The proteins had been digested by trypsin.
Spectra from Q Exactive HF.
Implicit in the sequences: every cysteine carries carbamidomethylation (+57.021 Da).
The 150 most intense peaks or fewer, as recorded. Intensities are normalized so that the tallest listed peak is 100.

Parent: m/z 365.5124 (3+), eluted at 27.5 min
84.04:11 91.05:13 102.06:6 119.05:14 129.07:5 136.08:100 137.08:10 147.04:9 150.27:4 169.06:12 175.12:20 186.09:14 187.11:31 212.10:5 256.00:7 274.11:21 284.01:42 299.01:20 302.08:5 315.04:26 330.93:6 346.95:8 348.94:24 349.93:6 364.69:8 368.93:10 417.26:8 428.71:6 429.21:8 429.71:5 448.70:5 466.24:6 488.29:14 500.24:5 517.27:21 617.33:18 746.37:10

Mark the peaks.
y1 +R = 175.12; y3 +NK = 417.26; y4 +A = 488.29; y5 +E = 617.33; y6 +E = 746.37; y8(2+) +GQ = 466.24; y7-H2O(2+) = 428.71; y7-NH3(2+) = 429.21; imm. E-H2O = 84.04; imm. E = 102.06; imm. Y = 136.08; imm. Y M+1 = 137.08; y7-NH3(2+) M+1 = 429.71

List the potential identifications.
1) YGQEEANKR - 99%